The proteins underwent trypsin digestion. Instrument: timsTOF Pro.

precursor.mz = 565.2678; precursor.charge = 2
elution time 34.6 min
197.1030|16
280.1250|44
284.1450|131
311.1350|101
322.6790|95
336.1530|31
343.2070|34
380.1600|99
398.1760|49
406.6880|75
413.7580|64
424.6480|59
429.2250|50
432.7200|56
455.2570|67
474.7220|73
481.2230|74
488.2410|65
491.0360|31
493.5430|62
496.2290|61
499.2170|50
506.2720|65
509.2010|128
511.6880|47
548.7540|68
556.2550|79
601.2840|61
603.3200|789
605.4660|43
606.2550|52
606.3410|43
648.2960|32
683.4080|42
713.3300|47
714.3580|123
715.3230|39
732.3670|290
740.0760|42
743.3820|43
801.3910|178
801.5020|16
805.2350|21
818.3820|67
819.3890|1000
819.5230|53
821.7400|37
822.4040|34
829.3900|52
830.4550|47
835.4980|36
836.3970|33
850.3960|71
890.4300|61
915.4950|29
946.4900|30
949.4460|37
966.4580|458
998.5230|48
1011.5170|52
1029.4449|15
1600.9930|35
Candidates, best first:
1) YFSEPYPAR - secure
Modifications: none | Elemental formula: C54H72N12O15 | Calculated mass: 1128.5240 Da | Mass error: -2.6 ppm | Matched intensity: 62% | Bond coverage: 6 of 8 | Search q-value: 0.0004 | Measured neutral mass: 1128.521 Da | Stretches of unproven order: P7-R9
Fragment ions: {"b2": 311.1350, "y3": 343.2070, "b3-H2O": 380.1600, "b3": 398.1760, "y8-H2O^2+": 474.7220, "y4": 506.2720, "b4-H2O": 509.2010, "parent-H2O^2+": 556.2550, "y5": 603.3200, "b5-H2O": 606.2550, "y6-H2O": 714.3580, "y6-NH3": 715.3230, "y6": 732.3670, "y7-H2O": 801.3910, "y7": 819.3890, "y8-NH3": 949.4460, "y8": 966.4580}